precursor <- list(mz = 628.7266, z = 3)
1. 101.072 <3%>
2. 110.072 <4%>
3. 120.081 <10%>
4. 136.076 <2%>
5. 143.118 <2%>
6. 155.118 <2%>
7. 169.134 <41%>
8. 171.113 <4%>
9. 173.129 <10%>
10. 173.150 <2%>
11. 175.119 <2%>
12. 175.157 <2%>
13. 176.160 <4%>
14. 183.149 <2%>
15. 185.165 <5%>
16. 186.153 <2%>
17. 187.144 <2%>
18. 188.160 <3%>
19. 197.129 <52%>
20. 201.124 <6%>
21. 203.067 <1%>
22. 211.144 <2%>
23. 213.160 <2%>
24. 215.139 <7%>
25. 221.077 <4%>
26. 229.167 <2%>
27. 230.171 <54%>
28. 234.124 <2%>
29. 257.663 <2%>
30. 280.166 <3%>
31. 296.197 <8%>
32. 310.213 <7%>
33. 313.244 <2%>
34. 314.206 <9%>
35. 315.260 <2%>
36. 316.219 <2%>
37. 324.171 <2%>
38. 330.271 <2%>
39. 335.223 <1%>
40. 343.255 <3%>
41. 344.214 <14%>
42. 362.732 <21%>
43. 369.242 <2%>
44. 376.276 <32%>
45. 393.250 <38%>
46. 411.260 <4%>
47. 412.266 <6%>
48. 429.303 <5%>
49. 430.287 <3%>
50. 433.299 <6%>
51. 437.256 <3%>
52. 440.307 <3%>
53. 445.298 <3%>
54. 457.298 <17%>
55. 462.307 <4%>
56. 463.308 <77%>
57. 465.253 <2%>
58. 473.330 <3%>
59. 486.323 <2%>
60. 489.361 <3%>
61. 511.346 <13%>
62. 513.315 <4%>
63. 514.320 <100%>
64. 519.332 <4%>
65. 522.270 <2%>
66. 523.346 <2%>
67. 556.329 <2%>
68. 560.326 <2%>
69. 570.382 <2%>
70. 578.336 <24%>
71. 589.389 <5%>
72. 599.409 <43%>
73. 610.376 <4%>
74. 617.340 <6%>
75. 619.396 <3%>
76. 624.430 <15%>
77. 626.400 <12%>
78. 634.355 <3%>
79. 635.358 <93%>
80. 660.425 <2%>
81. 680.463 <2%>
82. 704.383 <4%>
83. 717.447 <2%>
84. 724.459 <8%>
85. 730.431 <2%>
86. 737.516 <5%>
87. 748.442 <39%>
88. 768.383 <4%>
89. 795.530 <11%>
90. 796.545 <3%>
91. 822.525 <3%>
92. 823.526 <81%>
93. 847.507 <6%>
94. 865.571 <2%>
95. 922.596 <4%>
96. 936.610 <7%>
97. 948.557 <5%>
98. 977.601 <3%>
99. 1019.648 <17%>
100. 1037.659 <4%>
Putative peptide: (tmt)-NLGIPVITVLGDSK(tmt)
Estimated confidence: 0.99
Modifications: a TMT 6/10/11-plex tag on the N-terminus and a TMT 6/10/11-plex tag on K14
Molecular formula: C80[13C]8H152N18[15N]2O24
Error: +4.4 ppm
Backbone bonds with an ion: 12 of 13
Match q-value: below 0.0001
Organism: Mus musculus
Precursor neutral mass: 1883.158 Da
Order not fixed by the main ion series: I4-P5
Peak identities: internal LG-28 = 143.118; internal PV-28 = 169.134; internal LG = 171.113; internal TV-28 = 173.129; internal IP-28 = 183.149; internal VI-28 = 185.165; internal IT-28 = 187.144; internal PV = 197.129; internal TV = 201.124; internal DS = 203.067; internal IP = 211.144; internal VI = 213.160; internal IT = 215.139; tag ion = 230.171; internal VIT-18 = 296.197; internal IPV = 310.213; internal VIT = 314.206; a1 = 316.219; b1 = 344.214; y1 = 376.276; internal PVIT = 411.260; a2 = 429.303; y2-18 = 445.298; b2 = 457.298; y2 = 463.308; a3 = 486.323; b3 = 514.320; y3-18 = 560.326; y3 = 578.336; b4-17 = 610.376; y4 = 635.358; b5 = 724.459; y5-18 = 730.431; y5 = 748.442; a6 = 795.530; b6 = 823.526; y6 = 847.507; b7 = 936.610; y7 = 948.557; b8-18 = 1019.648; b8 = 1037.659

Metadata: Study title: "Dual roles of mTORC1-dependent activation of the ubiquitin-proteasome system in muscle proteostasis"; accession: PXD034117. Sample: Mus musculus. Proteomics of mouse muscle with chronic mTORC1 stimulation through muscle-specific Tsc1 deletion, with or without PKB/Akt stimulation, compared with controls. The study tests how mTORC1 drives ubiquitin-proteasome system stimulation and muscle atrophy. Sample details: material: skeletal muscle. Enzymatic digestion was performed using trypsin. Instrument for these spectra: Q Exactive HF.